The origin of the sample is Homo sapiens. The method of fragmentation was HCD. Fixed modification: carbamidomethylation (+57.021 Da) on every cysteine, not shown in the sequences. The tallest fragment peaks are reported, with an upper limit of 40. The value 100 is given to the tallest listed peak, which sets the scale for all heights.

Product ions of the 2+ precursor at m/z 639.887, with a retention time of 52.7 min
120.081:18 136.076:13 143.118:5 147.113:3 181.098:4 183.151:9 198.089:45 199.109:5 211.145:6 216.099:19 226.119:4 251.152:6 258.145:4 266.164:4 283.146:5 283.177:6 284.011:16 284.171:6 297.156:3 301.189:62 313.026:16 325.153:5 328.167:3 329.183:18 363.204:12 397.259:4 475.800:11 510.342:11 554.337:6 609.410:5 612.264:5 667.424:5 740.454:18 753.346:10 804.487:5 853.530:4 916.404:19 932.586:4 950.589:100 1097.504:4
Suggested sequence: ASGLPLMVIIHK (confidence 0.99)
PTMs: none
Molecular formula: C59H103N15O14S
Theoretical neutral mass: 1277.7530 Da
Explained intensity: 68%
Bond coverage: 9 of 11
Organism: Homo sapiens
Observed mass: 1277.759 Da
Order not shown by the fragments: A1-G3
Ions assigned:
y1: 147.113
LP-CO internal: 183.151
b3-H2O: 198.089
LP internal: 211.145
b3: 216.099
IH internal: 251.152
SGL internal: 258.145
y2-H2O: 266.164
y2: 284.171
a4: 301.189
b4: 329.183
y3: 397.259
y8^2: 475.800
y4: 510.342
PLMVI internal: 554.337
y5: 609.410
PLMVII internal: 667.424
y6: 740.454
y7: 853.530
y8: 950.589